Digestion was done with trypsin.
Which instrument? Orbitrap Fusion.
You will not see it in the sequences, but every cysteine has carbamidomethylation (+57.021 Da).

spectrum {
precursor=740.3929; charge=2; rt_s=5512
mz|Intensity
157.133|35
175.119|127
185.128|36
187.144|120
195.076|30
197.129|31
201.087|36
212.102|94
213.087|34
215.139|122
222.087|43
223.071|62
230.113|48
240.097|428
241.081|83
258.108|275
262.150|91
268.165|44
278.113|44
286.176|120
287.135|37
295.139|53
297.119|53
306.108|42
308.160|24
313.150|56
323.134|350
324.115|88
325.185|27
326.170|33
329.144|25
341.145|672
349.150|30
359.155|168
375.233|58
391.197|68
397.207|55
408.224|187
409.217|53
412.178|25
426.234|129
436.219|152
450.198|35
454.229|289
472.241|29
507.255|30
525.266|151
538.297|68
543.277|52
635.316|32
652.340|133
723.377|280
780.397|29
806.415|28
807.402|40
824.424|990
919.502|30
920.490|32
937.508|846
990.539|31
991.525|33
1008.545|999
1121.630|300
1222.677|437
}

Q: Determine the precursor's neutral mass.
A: Mass (neutral) 1478.771 Da, computed as (m/z − 1.00728) × 2.

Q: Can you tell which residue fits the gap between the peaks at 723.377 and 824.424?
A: Gap: 101.047 | Match: threonine (T) | Residue mass: 101.048

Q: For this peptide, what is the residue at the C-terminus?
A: Arginine, written R.

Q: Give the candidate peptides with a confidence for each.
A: EQTLAITANYLSR
Probability correct: 99%

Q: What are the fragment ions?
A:
y9	1008.545
y7	824.424
y8	937.508
b3-H2O	341.145
y11	1222.677
b2-H2O	240.097
y10	1121.630
b4-H2O	454.229
y6	723.377
b2	258.108
b3	359.155
b5-H2O	525.266
y5	652.340
y1	175.119
internal TL	215.139
internal TL-CO	187.144
internal TLA	286.176
y2	262.150
b2-NH3	241.081
internal NYL	391.197
y4	538.297
y3	375.233
b5	543.277
a2	230.113
internal TLA-H2O	268.165
internal NY	278.113
y7-NH3	807.402
internal TAN	287.135
internal LA	185.128
internal LA-CO	157.133
internal TANY	450.198
y9-NH3	991.525
y8-NH3	920.490
y5-NH3	635.316
y9-H2O	990.539
internal TL-H2O	197.129
internal ANY	349.150
y8-H2O	919.502
b4	472.241
y7-H2O	806.415

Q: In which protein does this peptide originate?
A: Lipoprotein, putative (SPO2781, Q5LPR8, Ruegeria pomeroyi), residues 70 to 82.

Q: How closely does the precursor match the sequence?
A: The calculated m/z comes out at 740.3937, for an error of -1.1 ppm.